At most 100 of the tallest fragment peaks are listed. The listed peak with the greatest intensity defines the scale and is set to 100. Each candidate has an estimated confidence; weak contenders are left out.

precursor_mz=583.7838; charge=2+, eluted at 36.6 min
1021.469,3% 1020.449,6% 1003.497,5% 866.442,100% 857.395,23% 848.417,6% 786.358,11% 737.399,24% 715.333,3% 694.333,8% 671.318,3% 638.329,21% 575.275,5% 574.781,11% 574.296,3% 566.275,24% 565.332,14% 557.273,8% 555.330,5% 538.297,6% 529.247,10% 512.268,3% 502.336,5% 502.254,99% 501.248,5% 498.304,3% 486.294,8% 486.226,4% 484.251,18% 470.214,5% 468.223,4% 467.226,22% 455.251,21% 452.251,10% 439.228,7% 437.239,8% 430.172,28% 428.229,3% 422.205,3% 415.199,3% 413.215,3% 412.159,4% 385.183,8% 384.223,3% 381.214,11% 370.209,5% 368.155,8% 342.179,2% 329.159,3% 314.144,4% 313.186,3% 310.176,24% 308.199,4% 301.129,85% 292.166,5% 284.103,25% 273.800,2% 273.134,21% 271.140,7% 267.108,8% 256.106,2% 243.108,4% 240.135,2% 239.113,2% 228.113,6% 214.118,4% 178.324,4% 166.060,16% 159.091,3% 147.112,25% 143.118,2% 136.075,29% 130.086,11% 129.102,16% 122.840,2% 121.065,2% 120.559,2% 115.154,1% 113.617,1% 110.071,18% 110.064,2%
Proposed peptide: YHEVWAAYK
Probability: 99%
Not ruled out: nothing close
Modifications: none
Monoisotopic mass: 1165.5556 Da
Precursor error: -2.2 ppm
Intensity explained: 66%
Bonds covered: 8 of 8
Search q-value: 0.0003
Measured neutral mass: 1165.553 Da
Peak labels:
  866.442 y7+
  502.254 y8++
  301.129 b2+
  136.075 Imm-Y
  430.172 b3+
  147.112 y1+
  737.399 y6+
  310.176 y2+
  857.395 b7+
  638.329 y5+
  273.134 a2+
  110.071 Imm-H
  129.102 y1-H2O+
  786.358 b6+
  381.214 y3+
  130.086 y1-NH3+
  574.781 prec-H2O++
  529.247 b4+
  452.251 y4+
  267.108 HE internal
  1020.449 b8+
  1003.497 y8+
  575.275 prec-NH3++
  292.166 y2-H2O+
  501.248 a4+
  412.159 b3-H2O+
  159.091 Imm-W
  329.159 WAA internal
  428.229 VWAA internal
  415.199 EVW internal
  239.113 HE-CO internal

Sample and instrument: Species listed for the study: Yarrowia lipolytica and Rhodotorula toruloides. The sample: strain: IFO0880; material: cells; method: label-free data-dependent acquisition, Orbitrap Fusion Lumos. Digest: trypsin. Peptides were fragmented with HCD.